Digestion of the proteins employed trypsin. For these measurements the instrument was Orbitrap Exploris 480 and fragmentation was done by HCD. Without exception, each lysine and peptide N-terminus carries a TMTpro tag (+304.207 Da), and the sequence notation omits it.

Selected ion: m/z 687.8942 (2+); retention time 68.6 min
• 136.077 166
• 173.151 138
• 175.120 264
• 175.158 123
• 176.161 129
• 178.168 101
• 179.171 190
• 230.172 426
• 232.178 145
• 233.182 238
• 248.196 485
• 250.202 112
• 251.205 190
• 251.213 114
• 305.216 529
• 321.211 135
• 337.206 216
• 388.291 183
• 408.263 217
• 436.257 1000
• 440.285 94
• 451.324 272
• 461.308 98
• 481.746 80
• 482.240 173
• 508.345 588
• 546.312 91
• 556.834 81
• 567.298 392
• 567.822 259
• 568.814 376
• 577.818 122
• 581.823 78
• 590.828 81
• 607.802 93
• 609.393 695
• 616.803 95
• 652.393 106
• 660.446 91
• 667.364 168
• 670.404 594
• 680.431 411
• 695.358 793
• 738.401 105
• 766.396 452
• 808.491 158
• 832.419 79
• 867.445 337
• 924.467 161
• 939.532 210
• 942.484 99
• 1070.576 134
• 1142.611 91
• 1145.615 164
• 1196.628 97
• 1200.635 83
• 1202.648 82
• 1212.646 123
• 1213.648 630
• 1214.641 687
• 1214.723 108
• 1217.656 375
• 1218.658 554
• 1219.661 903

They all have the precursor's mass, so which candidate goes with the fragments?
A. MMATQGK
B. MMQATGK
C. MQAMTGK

Selected: B, MMQATGK. The number of matched b and y ions is 8 for A, 12 for B and 8 for C.

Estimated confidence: confident
Marked peaks: 436.257 b1, 695.358 b3, 609.393 y3, 508.345 y2, 305.216 intact tag, 766.396 b4, 680.431 y4, 567.298 b2, 867.445 b5, 451.324 y1, 408.263 a1, 939.532 y6, 667.364 a3, 924.467 b6, 808.491 y5, 738.401 a4